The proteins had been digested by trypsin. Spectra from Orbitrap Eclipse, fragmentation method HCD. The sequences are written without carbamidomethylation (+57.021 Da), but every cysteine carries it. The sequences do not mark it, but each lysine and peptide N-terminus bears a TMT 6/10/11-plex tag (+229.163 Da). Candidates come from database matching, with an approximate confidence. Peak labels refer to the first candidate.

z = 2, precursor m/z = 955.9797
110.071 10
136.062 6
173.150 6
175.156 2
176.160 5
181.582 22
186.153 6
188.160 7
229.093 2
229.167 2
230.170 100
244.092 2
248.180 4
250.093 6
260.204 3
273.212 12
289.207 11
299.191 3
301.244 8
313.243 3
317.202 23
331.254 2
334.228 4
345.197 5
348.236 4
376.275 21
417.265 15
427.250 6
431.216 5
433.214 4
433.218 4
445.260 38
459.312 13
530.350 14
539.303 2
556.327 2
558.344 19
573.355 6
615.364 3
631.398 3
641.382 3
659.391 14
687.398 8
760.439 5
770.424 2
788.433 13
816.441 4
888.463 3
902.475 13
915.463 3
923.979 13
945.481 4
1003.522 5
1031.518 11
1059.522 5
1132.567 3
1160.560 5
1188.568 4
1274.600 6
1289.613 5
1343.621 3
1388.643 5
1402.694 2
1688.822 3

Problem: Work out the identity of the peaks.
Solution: 376.275 -> y1+ | 317.202 -> b1+ | 445.260 -> b2+ | 558.344 -> b3+ | 659.391 -> b4+ | 788.433 -> b5+ | 902.475 -> b6+ | 1031.518 -> b7+ | 1160.560 -> b8+ | 1274.600 -> b9+ | 1388.643 -> b10+ | 459.312 -> y2-CH4SO+ | 573.355 -> y3-CH4SO+ | 687.398 -> y4-CH4SO+ | 816.441 -> y5-CH4SO+ | 945.481 -> y6-CH4SO+ | 1059.522 -> y7-CH4SO+ | 1188.568 -> y8-CH4SO+ | 1289.613 -> y9-CH4SO+ | 1402.694 -> y10-CH4SO+ | 427.250 -> b2-H2O+ | 641.382 -> b4-H2O+ | 770.424 -> b5-H2O+ | 289.207 -> a1+ | 417.265 -> a2+ | 530.350 -> a3+ | 631.398 -> a4+ | 760.439 -> a5+ | 1003.522 -> a7+ | 1132.567 -> a8+ | 923.979 -> parent-CH4SO++ | 230.170 -> whole tag

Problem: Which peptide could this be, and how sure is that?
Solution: SQLTENEENNM(ox)K (99%)